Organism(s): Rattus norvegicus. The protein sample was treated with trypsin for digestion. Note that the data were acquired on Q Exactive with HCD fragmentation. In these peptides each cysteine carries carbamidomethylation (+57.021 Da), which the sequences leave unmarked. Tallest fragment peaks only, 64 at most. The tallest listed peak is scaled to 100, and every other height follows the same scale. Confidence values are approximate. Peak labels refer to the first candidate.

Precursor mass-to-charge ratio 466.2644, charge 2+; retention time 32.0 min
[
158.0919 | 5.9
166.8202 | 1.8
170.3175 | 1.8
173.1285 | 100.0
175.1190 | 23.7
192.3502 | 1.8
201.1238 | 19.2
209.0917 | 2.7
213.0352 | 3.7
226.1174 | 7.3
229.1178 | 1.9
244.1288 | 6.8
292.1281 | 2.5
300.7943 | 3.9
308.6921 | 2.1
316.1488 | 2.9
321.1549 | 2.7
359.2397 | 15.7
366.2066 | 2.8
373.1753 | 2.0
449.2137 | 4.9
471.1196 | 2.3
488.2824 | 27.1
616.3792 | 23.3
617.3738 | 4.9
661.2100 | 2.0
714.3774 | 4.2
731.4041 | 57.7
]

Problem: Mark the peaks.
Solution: 158.09 [y1-NH3]; 173.13 [a2]; 175.12 [y1]; 201.12 [b2]; 229.12 [internal-LD]; 244.13 [internal-DK]; 308.69 [y5++]; 316.15 [b3]; 359.24 [y3]; 366.21 [y6++]; 488.28 [y4]; 616.38 [y5]; 714.38 [y6-NH3]; 731.40 [y6]

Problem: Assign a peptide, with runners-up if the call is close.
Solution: SLDKEAIR
Reliability: confident, 99%
Close rivals: none

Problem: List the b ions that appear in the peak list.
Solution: b2 and b3.

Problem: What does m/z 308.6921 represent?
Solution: At m/z 308.6921: y5++, corresponding to the last 5 residues (KEAIR), charge 2+.

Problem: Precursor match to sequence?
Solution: Taking 466.2640 as the calculated m/z, the error equals +0.9 ppm.

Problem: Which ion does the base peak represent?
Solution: At m/z 173.1285: a2, corresponding to the first 2 residues (SL), charge 1+, minus CO.